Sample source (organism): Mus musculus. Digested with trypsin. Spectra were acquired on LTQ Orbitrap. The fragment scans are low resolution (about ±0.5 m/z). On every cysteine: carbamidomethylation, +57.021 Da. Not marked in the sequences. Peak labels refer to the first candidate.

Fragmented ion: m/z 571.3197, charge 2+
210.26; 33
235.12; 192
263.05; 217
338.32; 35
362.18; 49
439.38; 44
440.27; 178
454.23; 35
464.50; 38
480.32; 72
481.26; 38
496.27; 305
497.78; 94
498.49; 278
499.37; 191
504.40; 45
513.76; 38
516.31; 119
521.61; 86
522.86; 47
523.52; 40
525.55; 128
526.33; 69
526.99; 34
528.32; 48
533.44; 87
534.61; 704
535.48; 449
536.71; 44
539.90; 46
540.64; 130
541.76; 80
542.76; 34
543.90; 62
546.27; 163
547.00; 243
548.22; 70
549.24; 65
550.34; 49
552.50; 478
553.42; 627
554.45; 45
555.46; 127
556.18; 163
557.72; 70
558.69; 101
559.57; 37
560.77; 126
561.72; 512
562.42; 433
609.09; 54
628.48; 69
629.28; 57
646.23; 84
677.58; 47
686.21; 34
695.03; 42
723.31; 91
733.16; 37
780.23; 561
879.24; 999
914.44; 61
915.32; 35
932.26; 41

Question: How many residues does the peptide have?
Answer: Residue count: 12.

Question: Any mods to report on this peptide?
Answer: Reportable modification: yes; a heavy SILAC label on K12.

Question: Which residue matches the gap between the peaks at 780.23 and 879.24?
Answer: The step is 99.01; valine (V) has residue mass 99.07 and matches it.

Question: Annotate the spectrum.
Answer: 210.26 -> y2 | 235.12 -> a2 | 263.05 -> b2 | 338.32 -> y4 | 440.27 -> y10^2 | 496.27 -> y6 | 516.31 -> b5-NH3 | 521.61 -> y11^2 | 562.42 -> parent-H2O^2 | 646.23 -> b6 | 686.21 -> b7-NH3 | 723.31 -> y8 | 780.23 -> y9 | 879.24 -> y10 | 914.44 -> b10-H2O | 932.26 -> b10

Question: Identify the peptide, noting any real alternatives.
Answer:
* VYVGNLGTGAGK[+6.0201] | 0.99